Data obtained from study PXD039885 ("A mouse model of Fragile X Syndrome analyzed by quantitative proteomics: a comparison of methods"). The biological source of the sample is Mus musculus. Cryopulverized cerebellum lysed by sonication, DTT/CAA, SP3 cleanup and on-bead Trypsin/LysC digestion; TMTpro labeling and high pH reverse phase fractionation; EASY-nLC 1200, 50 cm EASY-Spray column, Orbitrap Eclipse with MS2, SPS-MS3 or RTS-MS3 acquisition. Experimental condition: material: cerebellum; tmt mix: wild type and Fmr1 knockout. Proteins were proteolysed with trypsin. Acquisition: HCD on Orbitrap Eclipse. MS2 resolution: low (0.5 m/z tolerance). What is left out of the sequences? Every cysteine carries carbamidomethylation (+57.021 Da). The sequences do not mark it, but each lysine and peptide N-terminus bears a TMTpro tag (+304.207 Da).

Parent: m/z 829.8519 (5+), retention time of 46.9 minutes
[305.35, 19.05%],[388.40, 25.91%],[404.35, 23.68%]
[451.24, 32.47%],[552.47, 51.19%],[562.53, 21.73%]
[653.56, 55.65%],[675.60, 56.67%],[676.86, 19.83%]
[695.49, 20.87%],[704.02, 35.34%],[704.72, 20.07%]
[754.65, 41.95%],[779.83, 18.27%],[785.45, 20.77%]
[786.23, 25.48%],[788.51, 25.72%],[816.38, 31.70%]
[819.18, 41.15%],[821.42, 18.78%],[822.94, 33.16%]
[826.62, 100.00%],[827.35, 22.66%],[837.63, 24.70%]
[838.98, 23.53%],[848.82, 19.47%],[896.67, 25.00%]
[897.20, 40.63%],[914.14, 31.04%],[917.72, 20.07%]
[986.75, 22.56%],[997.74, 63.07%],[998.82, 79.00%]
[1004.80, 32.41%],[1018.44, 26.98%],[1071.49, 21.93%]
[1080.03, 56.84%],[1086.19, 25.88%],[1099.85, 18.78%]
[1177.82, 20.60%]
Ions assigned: y1 +K 451.24, y2 +T 552.47, y3 +T 653.56, y4 +T 754.65, y10^2 704.02, y19^2 1177.82, b1 +V 404.35, b3 +SA 562.53, b4 +L 675.60, b5 +I 788.51, b6 +E 917.72, b7 +S 1004.80, b11^2 896.67, b18^3 838.98, b20^3 +PQ 914.14, b23^3 +PTD 1018.44, b7-H2O 986.75, b8-H2O 1099.85, precursor-H2O^5 826.62
Best hit: VSALIESLNQKPQSTGDHPQPTDTTHTTTK
Conf.: 0.90
Monoisotopic mass: 4144.2222 Da
Precursor error: +0.2 ppm
Matched intensity: 51%
Cleavages seen: 14 of 29
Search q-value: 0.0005
Organism: Mus musculus
Residues whose order the peaks leave open: S2-A3, L8-K11, P12-H18, P19-Q20, P21-D23, T24-H26